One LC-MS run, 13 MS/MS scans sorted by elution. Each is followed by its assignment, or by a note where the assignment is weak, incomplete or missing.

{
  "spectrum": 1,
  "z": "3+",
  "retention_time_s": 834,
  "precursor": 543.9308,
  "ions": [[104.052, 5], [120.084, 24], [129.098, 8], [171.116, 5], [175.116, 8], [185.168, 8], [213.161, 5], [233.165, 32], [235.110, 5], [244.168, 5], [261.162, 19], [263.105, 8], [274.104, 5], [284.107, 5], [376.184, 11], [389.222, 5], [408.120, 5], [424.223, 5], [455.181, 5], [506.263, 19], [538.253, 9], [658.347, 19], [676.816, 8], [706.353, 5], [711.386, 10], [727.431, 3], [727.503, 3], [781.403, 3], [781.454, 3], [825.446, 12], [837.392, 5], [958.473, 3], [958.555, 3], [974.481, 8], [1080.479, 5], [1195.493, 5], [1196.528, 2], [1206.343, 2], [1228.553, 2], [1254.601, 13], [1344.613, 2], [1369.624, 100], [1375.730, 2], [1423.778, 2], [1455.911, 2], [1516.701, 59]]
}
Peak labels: [(1369.624, "y11"), (1516.701, "y12"), (233.165, "a2"), (120.084, "immonium F"), (506.263, "y8^2"), (261.162, "b2"), (1254.601, "y10"), (825.446, "y7"), (376.184, "b3"), (711.386, "y6"), (538.253, "precursor-NH3^3"), (175.116, "y1"), (263.105, "internal FD"), (235.110, "internal FD-CO"), (389.222, "y3")]
Call: LFDNEWNGHKVDR (prob. 0.99)
PTMs: none | Order not shown by the fragments: N4-E5, G8-K10, V11-D12

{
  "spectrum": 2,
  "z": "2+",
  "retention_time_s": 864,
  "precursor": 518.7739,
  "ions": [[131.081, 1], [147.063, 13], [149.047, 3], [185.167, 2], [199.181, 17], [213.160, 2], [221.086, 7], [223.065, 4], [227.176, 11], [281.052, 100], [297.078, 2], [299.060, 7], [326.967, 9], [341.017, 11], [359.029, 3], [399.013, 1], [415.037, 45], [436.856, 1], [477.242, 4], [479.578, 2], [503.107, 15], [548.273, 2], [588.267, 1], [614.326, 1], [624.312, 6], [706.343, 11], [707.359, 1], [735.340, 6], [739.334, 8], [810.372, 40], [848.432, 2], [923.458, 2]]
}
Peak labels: [(810.372, "y8"), (199.181, "a2"), (227.176, "b2"), (739.334, "y7"), (624.312, "y6"), (923.458, "y9")]
Call: LIADGSASFR (prob. 0.90)
PTMs: none | Order not shown by the fragments: G5-R10

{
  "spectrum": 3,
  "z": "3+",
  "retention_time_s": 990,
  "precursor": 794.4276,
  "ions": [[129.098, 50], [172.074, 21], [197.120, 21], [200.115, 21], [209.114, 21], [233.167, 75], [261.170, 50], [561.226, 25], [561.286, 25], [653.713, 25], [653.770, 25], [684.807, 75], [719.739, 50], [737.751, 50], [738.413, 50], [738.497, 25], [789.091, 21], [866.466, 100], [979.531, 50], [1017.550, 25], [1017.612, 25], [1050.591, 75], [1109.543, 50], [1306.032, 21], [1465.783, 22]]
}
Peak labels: [(866.466, "y8"), (233.167, "a2"), (1050.591, "y10"), (738.413, "y7"), (979.531, "y9"), (1017.550, "y19^2")]
Call: LFSSVAEKNNQLAIQNAHAVAR (prob. 0.60)

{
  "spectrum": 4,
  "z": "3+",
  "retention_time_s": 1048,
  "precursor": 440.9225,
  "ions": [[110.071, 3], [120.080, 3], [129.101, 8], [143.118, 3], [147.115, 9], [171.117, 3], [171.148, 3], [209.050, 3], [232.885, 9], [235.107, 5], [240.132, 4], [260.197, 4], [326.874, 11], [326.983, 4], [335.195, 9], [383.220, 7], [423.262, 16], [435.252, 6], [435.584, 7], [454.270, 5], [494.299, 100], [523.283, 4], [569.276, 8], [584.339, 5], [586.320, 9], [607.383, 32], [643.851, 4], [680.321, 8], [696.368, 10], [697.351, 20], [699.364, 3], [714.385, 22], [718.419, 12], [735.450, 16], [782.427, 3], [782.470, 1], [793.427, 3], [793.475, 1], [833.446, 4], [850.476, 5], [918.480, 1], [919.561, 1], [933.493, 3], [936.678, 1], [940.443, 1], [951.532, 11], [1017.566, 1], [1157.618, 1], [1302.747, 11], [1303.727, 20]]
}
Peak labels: [(494.299, "y4"), (607.383, "y5"), (714.385, "b6"), (697.351, "b6-NH3"), (735.450, "y6"), (423.262, "y3"), (718.419, "y6-NH3"), (951.532, "y8"), (696.368, "b6-H2O"), (147.115, "y1"), (586.320, "b5"), (435.584, "precursor-NH3^3 isotope"), (435.252, "precursor-NH3^3"), (235.107, "internal AY"), (454.270, "b4-NH3"), (850.476, "y7"), (240.132, "b2-NH3"), (260.197, "y2"), (833.446, "y7-NH3"), (120.080, "b2-H2O^2"), (933.493, "y8-H2O"), (1157.618, "b10-NH3")]
Call: QKITDQIAYLK (prob. 0.99)
PTMs: none | Order not shown by the fragments: Q1-I3

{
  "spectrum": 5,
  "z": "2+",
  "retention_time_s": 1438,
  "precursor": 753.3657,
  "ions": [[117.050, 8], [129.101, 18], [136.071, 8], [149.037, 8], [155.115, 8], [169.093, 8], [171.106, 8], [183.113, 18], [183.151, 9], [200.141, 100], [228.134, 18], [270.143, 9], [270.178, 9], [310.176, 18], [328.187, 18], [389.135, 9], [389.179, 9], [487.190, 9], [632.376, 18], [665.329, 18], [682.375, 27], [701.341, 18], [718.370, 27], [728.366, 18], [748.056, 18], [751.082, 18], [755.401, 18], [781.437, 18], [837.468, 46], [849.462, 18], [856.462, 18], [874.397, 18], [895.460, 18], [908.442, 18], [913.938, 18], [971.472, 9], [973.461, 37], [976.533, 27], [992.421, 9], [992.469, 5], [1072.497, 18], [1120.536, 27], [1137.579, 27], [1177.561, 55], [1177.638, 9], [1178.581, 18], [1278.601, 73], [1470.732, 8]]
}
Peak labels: [(200.141, "a2"), (1278.601, "y12"), (1177.561, "y11"), (973.461, "y9"), (1120.536, "y10"), (129.101, "y1-H2O"), (228.134, "b2"), (310.176, "y2"), (728.366, "y6")]
Call: NITGFSSAVSTMYK (prob. 0.90)
PTMs: none | Order not shown by the fragments: N1-I2, S6-A8, V9-M12, Y13-K14

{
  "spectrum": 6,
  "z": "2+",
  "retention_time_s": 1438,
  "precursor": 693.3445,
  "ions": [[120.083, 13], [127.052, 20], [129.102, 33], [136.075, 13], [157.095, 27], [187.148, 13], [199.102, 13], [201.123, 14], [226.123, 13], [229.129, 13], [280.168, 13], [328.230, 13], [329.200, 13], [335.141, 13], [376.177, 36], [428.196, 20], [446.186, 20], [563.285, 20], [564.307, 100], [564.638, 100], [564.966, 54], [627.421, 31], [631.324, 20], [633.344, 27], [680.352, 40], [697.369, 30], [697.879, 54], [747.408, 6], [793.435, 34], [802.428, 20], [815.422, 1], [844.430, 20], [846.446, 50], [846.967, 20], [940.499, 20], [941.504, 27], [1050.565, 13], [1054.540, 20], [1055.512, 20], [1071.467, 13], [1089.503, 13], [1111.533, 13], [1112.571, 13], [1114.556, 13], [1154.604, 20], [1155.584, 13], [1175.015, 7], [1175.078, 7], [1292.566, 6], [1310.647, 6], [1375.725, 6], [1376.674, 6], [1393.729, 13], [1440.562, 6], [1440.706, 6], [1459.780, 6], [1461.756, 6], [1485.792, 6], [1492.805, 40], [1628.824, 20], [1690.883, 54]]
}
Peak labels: [(680.352, "y5"), (793.435, "y6"), (446.186, "b4"), (940.499, "y7"), (120.083, "immonium F"), (136.075, "immonium Y")]
Call: SDDKFLVWYGR (prob. 0.90)
PTMs: none | Order not shown by the fragments: S1-K4, V7-R11

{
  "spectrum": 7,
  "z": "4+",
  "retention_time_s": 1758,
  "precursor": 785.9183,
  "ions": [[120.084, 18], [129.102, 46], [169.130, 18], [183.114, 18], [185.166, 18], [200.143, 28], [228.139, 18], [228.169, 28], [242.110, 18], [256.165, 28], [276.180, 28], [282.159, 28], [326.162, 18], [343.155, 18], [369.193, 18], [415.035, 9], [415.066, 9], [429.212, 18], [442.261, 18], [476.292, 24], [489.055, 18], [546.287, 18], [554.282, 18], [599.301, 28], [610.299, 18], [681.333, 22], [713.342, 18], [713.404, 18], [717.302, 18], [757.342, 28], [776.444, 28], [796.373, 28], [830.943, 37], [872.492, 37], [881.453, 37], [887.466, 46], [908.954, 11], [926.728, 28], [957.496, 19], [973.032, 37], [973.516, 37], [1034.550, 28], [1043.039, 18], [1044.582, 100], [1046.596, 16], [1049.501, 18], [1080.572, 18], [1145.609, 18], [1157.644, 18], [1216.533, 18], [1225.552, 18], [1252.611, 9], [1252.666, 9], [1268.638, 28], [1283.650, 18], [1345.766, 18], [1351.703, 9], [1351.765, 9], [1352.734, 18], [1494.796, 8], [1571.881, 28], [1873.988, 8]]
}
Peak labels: [(887.466, "y16^2"), (228.169, "b2"), (599.301, "b10^2"), (1268.638, "b11"), (326.162, "b3-NH3"), (442.261, "b4"), (554.282, "y15^3"), (1157.644, "y10")]
Call: VKDVITNYYTAVINSNTSIPKSESDLLR (prob. 0.90)
PTMs: none | Order not shown by the fragments: V1-K2, D3-V4, I5-T10, N14-S18, I19-R28

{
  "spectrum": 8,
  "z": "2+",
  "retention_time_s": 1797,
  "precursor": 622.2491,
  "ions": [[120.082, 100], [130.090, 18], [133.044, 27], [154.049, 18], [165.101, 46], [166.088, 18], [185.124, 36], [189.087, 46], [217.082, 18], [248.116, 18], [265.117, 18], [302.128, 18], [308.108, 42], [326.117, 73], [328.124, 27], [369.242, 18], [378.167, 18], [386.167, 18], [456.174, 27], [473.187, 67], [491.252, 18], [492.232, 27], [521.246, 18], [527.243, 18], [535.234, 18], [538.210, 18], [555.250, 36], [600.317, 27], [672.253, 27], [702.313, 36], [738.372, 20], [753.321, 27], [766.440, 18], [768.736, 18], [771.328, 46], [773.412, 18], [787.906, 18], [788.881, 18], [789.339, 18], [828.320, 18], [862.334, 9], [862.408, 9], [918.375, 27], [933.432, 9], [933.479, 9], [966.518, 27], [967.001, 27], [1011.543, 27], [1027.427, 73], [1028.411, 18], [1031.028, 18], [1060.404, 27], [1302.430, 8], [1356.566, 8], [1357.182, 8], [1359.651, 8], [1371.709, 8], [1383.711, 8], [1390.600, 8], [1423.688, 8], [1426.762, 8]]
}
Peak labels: [(120.082, "immonium F"), (326.117, "y2"), (1027.427, "y8"), (473.187, "y3"), (189.087, "a2"), (771.328, "b7"), (308.108, "y2-H2O"), (702.313, "internal PDDQVF"), (133.044, "immonium C(cam)"), (456.174, "internal PDDQ"), (672.253, "b6"), (753.321, "b7-H2O"), (918.375, "b8"), (1060.404, "b9-H2O"), (166.088, "y1"), (217.082, "b2"), (535.234, "internal QVFC[+57.0215]")]
Call: SEPDDQVFC[+57.0215]F (prob. 0.99)
PTMs: carbamidomethylation on C9 | Order not shown by the fragments: S1-E2, P3-Q6

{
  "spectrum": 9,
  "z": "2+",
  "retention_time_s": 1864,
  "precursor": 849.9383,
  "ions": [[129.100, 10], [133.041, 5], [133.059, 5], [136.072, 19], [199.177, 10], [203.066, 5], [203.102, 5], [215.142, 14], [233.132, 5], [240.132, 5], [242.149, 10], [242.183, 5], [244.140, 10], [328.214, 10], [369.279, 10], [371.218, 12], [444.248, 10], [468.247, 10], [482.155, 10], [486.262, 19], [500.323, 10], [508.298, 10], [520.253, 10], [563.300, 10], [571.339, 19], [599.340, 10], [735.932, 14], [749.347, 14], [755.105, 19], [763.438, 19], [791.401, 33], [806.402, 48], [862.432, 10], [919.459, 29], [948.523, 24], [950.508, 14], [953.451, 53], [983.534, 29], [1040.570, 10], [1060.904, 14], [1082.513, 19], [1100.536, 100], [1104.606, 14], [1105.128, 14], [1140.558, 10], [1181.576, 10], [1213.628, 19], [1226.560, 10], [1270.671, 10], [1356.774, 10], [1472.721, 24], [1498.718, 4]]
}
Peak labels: [(1100.536, "y10"), (953.451, "y9"), (806.402, "y8"), (1472.721, "y14"), (486.262, "b5"), (1082.513, "y10-H2O"), (1213.628, "y11"), (950.508, "b9"), (199.177, "a2"), (468.247, "b5-H2O"), (599.340, "b6")]
Call: LLDSGIFFGSSDAITR (prob. 0.90)
PTMs: none | Order not shown by the fragments: D3-G5, S10-R16

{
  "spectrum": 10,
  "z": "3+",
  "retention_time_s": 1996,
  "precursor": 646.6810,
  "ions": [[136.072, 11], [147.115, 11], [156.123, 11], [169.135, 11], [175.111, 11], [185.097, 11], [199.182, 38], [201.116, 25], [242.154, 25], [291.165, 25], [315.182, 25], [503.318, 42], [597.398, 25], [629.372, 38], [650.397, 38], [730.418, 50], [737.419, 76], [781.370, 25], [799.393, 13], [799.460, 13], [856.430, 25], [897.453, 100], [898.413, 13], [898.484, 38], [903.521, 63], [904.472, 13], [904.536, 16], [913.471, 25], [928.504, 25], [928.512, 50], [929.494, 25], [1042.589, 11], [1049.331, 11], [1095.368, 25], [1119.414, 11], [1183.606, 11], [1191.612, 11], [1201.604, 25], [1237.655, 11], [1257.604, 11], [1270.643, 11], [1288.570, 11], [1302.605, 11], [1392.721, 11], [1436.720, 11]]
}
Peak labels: [(897.453, "y8"), (737.419, "y7"), (503.318, "y5"), (199.182, "a2"), (650.397, "y6"), (291.165, "y3"), (597.398, "b5"), (856.430, "y15^2"), (928.504, "b8"), (1201.604, "b10"), (904.472, "y16-NH3^2"), (1436.720, "y13-H2O"), (147.115, "y1"), (1183.606, "b10-H2O"), (1270.643, "b11-H2O")]
Call: IIEKIESDLC[+57.0215]SFLVGSK (prob. 0.99)
PTMs: carbamidomethylation on C10 | Order not shown by the fragments: E3-I5, E6-D8, L13-V14, G15-S16

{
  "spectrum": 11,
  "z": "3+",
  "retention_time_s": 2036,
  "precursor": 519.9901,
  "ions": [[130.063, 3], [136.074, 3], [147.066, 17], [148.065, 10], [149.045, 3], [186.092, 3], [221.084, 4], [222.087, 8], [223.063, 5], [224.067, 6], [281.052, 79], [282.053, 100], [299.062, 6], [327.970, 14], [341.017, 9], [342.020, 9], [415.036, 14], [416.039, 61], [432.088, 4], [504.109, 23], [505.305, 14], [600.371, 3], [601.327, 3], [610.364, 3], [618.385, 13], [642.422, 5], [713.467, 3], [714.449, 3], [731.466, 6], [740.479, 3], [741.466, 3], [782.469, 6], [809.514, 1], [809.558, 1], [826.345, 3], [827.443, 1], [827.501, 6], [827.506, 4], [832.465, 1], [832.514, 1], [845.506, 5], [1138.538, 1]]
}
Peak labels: [(505.305, "y5"), (618.385, "y6"), (731.466, "y7"), (827.501, "b8"), (845.506, "y8"), (642.422, "b6"), (600.371, "y6-H2O"), (713.467, "b7"), (714.449, "y7-NH3")]
Call: TVKSLIANLITGVTK (prob. 0.90)
PTMs: none | Order not shown by the fragments: T1-I6, T11-K15

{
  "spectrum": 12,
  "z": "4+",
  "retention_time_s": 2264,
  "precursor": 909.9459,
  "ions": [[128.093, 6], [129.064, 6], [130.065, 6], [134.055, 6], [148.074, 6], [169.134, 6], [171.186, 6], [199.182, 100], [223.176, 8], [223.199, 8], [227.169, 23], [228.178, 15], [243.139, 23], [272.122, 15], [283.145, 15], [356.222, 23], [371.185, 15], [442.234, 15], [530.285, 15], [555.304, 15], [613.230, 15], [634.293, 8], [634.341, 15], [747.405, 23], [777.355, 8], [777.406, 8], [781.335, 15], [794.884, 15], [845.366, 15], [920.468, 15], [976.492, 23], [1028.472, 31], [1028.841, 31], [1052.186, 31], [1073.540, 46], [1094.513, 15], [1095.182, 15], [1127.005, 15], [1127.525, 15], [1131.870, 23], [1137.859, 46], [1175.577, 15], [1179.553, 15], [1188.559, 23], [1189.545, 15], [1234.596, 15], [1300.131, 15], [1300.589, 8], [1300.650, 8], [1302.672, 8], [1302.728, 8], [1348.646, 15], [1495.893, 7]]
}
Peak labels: [(199.182, "a2"), (1073.540, "y8"), (356.222, "b3"), (747.405, "y6"), (976.492, "y16^2"), (1188.559, "y9"), (272.122, "internal AAE"), (555.304, "b5"), (794.884, "y13^2"), (1094.513, "y28^3"), (1234.596, "y20^2"), (1348.646, "y22^2")]
Call: ILEQAAEDAVESKDWLSYSTVLDYYLSDREK (prob. 0.90)
PTMs: none | Order not shown by the fragments: I1-E3, Q4-A5, A6-A9, V10-E11, S12-W15, L16-Y18, S19-L22, L26-K31

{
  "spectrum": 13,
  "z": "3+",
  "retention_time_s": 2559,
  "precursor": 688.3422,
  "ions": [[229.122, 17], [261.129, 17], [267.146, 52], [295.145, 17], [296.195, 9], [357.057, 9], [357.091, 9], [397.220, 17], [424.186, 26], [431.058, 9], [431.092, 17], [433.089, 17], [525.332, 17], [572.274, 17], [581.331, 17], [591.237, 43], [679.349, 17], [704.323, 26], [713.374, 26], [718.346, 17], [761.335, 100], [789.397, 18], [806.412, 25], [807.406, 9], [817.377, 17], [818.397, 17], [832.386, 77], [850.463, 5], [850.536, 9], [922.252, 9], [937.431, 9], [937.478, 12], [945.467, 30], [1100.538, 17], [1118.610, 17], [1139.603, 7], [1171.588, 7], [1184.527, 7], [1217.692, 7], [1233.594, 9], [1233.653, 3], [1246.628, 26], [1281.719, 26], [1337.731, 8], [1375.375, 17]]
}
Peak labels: [(832.386, "y8"), (267.146, "a2"), (591.237, "y5"), (945.467, "y9"), (424.186, "internal PYY"), (704.323, "y6"), (1246.628, "y12"), (295.145, "b2"), (1100.538, "b9-H2O")]
Call: FFPYYVSTLIAGLDDEGR (prob. 0.90)
PTMs: none | Order not shown by the fragments: P3-V6, S7-L9, A11-G12, D14-R18

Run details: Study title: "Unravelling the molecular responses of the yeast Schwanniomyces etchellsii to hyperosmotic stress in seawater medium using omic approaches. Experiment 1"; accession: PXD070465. Sample details: organism: Schwanniomyces etchellsii; strain: CECT 11406; material: yeast cells. Digestion: trypsin. Instrument for these spectra: TripleTOF 6600+.